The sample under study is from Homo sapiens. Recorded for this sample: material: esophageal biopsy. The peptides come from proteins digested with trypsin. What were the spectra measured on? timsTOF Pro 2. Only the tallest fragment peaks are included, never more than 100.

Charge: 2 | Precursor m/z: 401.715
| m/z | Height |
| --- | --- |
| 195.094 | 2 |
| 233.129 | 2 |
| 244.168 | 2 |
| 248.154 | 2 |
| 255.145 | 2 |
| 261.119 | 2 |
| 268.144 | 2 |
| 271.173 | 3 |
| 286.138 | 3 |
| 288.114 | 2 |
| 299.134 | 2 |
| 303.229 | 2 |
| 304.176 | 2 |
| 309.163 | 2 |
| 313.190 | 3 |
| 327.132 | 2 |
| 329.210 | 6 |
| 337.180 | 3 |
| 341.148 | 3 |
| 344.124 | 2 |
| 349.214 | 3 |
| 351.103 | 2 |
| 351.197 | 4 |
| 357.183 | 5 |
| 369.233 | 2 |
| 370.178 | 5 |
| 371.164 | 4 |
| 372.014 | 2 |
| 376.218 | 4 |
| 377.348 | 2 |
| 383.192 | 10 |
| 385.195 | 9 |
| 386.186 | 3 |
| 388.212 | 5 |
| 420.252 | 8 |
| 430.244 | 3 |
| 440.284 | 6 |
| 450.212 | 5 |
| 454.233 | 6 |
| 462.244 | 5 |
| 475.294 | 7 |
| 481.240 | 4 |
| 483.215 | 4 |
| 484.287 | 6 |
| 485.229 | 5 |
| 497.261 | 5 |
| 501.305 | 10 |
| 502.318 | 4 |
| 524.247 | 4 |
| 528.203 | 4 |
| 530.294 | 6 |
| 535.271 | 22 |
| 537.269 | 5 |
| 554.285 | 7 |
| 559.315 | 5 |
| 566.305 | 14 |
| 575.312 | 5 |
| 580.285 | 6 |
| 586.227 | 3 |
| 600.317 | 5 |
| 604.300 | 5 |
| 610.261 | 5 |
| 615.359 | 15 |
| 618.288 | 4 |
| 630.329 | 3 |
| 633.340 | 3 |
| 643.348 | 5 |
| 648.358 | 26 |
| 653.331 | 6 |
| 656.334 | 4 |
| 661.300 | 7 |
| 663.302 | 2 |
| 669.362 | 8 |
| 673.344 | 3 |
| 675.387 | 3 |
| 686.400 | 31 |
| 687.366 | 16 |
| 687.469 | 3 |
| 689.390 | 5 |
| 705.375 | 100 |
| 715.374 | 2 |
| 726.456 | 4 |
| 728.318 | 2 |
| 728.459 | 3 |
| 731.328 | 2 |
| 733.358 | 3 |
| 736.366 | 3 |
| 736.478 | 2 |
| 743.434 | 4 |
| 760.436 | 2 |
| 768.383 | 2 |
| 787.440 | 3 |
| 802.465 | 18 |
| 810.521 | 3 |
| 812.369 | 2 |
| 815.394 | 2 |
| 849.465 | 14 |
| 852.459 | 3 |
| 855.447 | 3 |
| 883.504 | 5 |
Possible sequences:
- PGIDATTK (0.98)
Modified residues: none | Theoretical neutral mass: 801.4232 Da | Share of listed intensity explained: 33% | Bonds covered: 6 of 7 | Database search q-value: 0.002 | Measured neutral mass: 801.415 Da | Termini: one end was not made by the enzyme | Order taken from the database: none
Ion assignments: 268.144 = y5++, 349.214 = y3+, 383.192 = b4+, 420.252 = y4+, 454.233 = b5+, 535.271 = y5+, 537.269 = b6-H2O+, 648.358 = y6+, 656.334 = b7+, 687.366 = y7-H2O+, 705.375 = y7+